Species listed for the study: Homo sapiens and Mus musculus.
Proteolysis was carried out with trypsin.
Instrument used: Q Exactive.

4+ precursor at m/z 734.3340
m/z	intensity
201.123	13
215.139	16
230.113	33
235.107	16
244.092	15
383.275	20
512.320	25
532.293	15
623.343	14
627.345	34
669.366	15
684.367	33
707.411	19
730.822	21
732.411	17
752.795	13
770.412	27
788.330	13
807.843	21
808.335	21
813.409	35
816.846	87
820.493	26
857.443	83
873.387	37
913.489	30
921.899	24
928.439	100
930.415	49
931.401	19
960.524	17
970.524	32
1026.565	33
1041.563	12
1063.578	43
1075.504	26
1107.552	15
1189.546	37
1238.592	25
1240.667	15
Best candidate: RLLEDGEDFNLGDALDSSNSMQTIQK with a calcium ion in place of two protons (+37.947 Da) (unlocalised)
Confidence in the match: 40%
Other possibilities: none of these (60%)
Measured neutral mass: 2933.307 Da
Ion assignments: y(13)++ 730.822 | y(14)++ +D 788.330 | y(15)++ +G 816.846 | y(16)++ +L 873.387 | y(17)++ +N 930.415 | b(3)+ +RLL 383.275 | b(4)+ +E 512.320 | b(5)+ +D 627.345 | b(6)+ +G 684.367 | b(7)+ +E 813.409 | b(8)+ +D 928.439 | b(9)+ +F 1075.504 | b(10)+ +N 1189.546 | y(15)-H2O++ 807.843 | y(15)-NH3++ 808.335 | y(17)-NH3++ 921.899 | int. TI 215.139 | int. QT 230.113 | int. GDA 244.092